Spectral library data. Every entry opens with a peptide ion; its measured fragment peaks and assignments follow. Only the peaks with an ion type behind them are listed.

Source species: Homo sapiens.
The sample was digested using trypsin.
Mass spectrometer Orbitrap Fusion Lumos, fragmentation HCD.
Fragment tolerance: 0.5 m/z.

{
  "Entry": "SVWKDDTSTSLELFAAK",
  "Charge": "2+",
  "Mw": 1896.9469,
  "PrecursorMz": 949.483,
  "msms": [[159.0, 1000, "immonium W"], [170.1, 88, "b2-NH3+"], [187.1, 128, "b2+"], [218.1, 223, "y2+"], [289.2, 264, "y3+"], [373.2, 96, "b3+"], [436.3, 235, "y4+"], [549.4, 177, "y5+"], [616.4, 82, "b5+"], [678.4, 99, "y6+"], [763.6, 264, "y14++"], [856.7, 282, "y15++"], [878.5, 112, "y8+"], [879.5, 77, "y8+ isotope"], [979.6, 119, "y9+"], [1066.6, 177, "y10+"], [1067.6, 113, "y10+ isotope"], [1090.5, 119, "b10-NH3+"], [1167.7, 155, "y11+"], [1168.7, 137, "y11+ isotope"], [1282.7, 149, "y12+"], [1283.7, 140, "y12+ isotope"], [1349.6, 101, "b12+"], [1350.6, 89, "b12+ isotope"], [1397.7, 501, "y13+"], [1398.7, 451, "y13+ isotope"], [1525.8, 155, "y14+"], [1526.8, 161, "y14+ isotope"]]
}
Match probability: 0.99

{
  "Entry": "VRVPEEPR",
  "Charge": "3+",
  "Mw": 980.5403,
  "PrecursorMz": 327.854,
  "msms": [[175.1, 361, "y1+"], [239.1, 545, "b2-NH3+"], [254.2, 47, "y2-H2O+"], [255.2, 164, "y2-NH3+"], [256.2, 575, "b2+"], [272.1, 1000, "y2+"], [355.3, 655, "b3+"], [356.2, 96, "b3+ isotope"], [383.3, 92, "y3-H2O+"], [401.2, 95, "y3+"], [530.3, 147, "y4+"], [531.3, 36, "y4+ isotope"], [553.4, 194, "a5+"], [581.4, 269, "b5+"], [627.4, 31, "y5+"]]
}
Match probability: 0.99

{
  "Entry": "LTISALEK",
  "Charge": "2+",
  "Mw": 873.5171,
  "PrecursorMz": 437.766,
  "msms": [[129.2, 197, "y1-H2O+"], [147.1, 209, "y1+"], [187.2, 900, "a2+"], [197.1, 176, "b2-H2O+"], [215.2, 459, "b2+"], [258.1, 174, "y2-H2O+"], [276.2, 286, "y2+"], [310.1, 79, "b3-H2O+"], [389.3, 234, "y3+"], [460.2, 171, "y4+"], [547.3, 720, "y5+"], [548.3, 222, "y5+ isotope"], [660.4, 1000, "y6+"], [661.4, 347, "y6+ isotope"], [761.4, 618, "y7+"], [762.4, 303, "y7+ isotope"]]
}
Match probability: 0.99